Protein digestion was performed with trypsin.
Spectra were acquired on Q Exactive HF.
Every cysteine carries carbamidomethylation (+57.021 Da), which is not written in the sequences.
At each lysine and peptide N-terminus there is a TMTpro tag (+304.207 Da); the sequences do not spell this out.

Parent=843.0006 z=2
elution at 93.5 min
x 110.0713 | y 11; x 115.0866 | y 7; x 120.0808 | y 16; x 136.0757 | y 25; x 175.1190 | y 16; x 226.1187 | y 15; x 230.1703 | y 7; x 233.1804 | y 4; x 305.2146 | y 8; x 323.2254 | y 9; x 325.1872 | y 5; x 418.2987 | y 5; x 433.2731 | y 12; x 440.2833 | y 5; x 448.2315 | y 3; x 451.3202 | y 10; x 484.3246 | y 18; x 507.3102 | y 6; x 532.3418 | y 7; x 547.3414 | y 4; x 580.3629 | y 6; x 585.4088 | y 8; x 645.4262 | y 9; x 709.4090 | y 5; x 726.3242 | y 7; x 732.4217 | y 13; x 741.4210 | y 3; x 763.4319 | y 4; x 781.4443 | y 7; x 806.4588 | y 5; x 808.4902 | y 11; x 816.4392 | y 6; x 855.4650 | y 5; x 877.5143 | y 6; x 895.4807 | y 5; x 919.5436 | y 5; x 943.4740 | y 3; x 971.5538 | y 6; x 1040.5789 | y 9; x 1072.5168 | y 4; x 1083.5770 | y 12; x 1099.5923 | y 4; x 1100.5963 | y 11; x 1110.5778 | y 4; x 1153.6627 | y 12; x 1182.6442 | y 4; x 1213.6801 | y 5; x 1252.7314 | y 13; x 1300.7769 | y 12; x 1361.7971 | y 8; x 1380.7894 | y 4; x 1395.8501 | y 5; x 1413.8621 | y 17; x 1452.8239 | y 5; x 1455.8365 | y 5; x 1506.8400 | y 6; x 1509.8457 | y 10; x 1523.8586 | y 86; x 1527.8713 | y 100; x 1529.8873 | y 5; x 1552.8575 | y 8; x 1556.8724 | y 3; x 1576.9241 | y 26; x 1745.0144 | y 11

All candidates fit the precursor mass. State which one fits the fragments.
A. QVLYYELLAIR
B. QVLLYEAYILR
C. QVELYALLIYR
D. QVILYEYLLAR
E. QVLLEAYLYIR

QVLYYELLAIR, choice A. Matching the b and y ions to the spectrum gives 13 for A, 7 for B, 5 for C, 8 for D and 7 for E.

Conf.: very strong, 99%
Marked peaks: 175.1190: y1, 585.4088: y5, 877.5143: y7, 1040.5789: y8, 1153.6627: y9, 1252.7314: y10, 433.2731: b1, 532.3418: b2, 645.4262: b3, 808.4902: b4, 971.5538: b5, 1100.5963: b6, 1213.6801: b7, 1083.5770: b6-NH3, 136.0757: imm. Y, 305.2146: cleaved tag